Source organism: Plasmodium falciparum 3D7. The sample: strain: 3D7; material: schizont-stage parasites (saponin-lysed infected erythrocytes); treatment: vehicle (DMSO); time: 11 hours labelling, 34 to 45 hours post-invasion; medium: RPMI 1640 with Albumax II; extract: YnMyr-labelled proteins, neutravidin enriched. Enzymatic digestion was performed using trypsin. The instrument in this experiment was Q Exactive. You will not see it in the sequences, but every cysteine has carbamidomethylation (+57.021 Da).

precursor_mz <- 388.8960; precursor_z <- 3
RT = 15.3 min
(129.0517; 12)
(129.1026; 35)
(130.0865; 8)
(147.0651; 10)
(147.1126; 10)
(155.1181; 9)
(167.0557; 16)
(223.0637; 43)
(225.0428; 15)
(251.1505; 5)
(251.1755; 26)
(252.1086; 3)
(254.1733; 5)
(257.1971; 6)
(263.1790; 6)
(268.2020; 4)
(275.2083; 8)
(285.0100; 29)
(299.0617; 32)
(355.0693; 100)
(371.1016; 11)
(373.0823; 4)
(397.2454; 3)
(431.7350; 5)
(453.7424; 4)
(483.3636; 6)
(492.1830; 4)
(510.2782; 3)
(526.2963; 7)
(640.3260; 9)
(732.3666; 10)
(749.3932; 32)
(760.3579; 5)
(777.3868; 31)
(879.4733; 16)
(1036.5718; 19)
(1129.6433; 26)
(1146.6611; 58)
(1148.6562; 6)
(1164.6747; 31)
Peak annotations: 147.1126 y1, 275.2083 y2, 263.1790 y4 2+, 268.2020 b2, 397.2454 b3, 640.3260 b5, 777.3868 b6, 129.1026 y1-H2O, 130.0865 y1-NH3, 257.1971 y2-H2O, 879.4733 y7-H2O, 251.1755 b2-NH3, 760.3579 b6-NH3, 749.3932 a6, 1164.6747 precursor
Best match: (+26)-LKEENHIKK 85%
PTMs: an acetaldehyde adduct on the N-terminus
Calculated mass: 1163.6663 Da
Matched intensity: 34%
Cleavages seen: 6 of 8
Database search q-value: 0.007
Protein: Merozoite surface protein 1 (MSP1, Q8I0U8)
Neutral mass: 1163.666 Da
Order not shown by the fragments: L1-K2, E4-N5